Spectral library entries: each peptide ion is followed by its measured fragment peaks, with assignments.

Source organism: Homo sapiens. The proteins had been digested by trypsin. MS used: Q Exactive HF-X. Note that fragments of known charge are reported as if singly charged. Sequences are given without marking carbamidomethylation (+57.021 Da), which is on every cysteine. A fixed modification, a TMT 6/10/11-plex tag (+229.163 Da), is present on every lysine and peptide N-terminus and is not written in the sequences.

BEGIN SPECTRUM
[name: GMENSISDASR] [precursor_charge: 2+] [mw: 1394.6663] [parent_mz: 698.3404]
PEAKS
mz:110.071 h:3
mz:112.087 h:3 ann:immonium R-NH3
mz:115.087 h:1
mz:116.071 h:1
mz:158.092 h:6 ann:y1-NH3
mz:159.076 h:1 ann:internal-AS
mz:171.077 h:1
mz:175.119 h:19 ann:y1
mz:186.153 h:1
mz:188.160 h:1
mz:213.712 h:2
mz:213.720 h:2
mz:227.114 h:1
mz:230.170 h:13 ann:intact tag
mz:245.124 h:5 ann:y2-NH3
mz:259.196 h:1 ann:a1
mz:262.151 h:2 ann:y2
mz:274.103 h:1 ann:internal-SDA
mz:287.191 h:4 ann:b1
mz:298.151 h:1
mz:315.178 h:2 ann:y3-H2O
mz:316.162 h:3 ann:y3-NH3
mz:333.188 h:38 ann:y3
mz:360.682 h:1
mz:374.678 h:1
mz:376.275 h:1
mz:390.236 h:3 ann:a2
mz:408.710 h:1
mz:418.232 h:3 ann:b2
mz:422.216 h:1
mz:431.188 h:2 ann:y4-NH3
mz:448.214 h:1 ann:y4
mz:518.222 h:1 ann:y5-NH3
mz:519.280 h:2 ann:a3
mz:535.247 h:2 ann:y5
mz:547.275 h:6 ann:b3
mz:586.304 h:1
mz:597.357 h:1
mz:617.382 h:2
mz:648.333 h:1 ann:y6
mz:661.318 h:7 ann:b4
mz:720.355 h:2 ann:a5
mz:730.338 h:6 ann:b5-H2O
mz:735.364 h:2 ann:y7
mz:748.350 h:14 ann:b5
mz:832.381 h:1 ann:y8-NH3
mz:833.438 h:3 ann:a6
mz:849.406 h:4 ann:y8
mz:861.435 h:5 ann:b6
mz:948.466 h:2 ann:b7
mz:978.449 h:2 ann:y9
mz:1045.477 h:1 ann:b8-H2O
mz:1063.493 h:17 ann:b8
mz:1109.491 h:1 ann:y10
mz:1134.532 h:2 ann:b9
mz:1166.511 h:3
mz:1220.522 h:2
mz:1221.540 h:3
mz:1223.534 h:4
mz:1237.544 h:17
mz:1240.554 h:26
mz:1365.658 h:2
mz:1377.659 h:12
mz:1395.675 h:100 ann:p
END SPECTRUM
Assignment confidence: 99%